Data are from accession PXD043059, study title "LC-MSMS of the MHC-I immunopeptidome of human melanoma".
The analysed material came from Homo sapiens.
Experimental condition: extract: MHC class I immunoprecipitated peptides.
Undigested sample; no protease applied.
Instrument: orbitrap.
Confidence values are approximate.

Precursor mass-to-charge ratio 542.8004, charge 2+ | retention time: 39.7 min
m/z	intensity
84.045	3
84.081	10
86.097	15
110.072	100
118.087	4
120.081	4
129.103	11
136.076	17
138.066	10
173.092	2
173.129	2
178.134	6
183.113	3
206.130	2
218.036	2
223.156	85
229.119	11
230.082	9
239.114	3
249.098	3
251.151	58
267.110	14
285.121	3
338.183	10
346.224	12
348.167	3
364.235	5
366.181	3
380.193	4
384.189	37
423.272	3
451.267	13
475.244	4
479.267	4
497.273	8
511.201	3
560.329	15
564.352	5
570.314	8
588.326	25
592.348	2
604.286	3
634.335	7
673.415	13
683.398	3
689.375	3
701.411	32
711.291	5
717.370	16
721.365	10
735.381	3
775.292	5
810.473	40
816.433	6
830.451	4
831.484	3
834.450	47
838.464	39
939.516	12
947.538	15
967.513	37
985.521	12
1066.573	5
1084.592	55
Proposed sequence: HILSHLHEV, probability 0.99
Modified residues: none; Precursor error: +3.4 ppm; Matched intensity: 83%; Backbone bonds with an ion: 8 of 8; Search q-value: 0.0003; Protein: Carbonic anhydrase 14 (CA14, Q9ULX7); Species: Homo sapiens; Measured neutral mass: 1083.586 Da
Interpreted peaks: 84.045 is E-H2O immonium; 86.097 is L/I immonium; 110.072 is H immonium; 118.087 is y1; 223.156 is a2; 229.119 is y2-H2O; 239.114 is internal HE-CO; 249.098 is internal HE-H2O; 251.151 is b2; 267.110 is internal HE; 338.183 is internal LSH; 346.224 is b3-H2O; 364.235 is b3; 366.181 is y3-H2O; 380.193 is internal LHE; 384.189 is y3; 423.272 is a4; 451.267 is b4; 475.244 is internal SHLH; 479.267 is y4-H2O; 497.273 is y4; 560.329 is a5; 570.314 is b5-H2O; 588.326 is b5; 634.335 is y5; 673.415 is a6; 683.398 is b6-H2O; 701.411 is b6; 721.365 is y6; 810.473 is a7; 816.433 is y7-H2O; 834.450 is y7; 838.464 is b7; 939.516 is a8; 947.538 is y8; 967.513 is b8; 1084.592 is p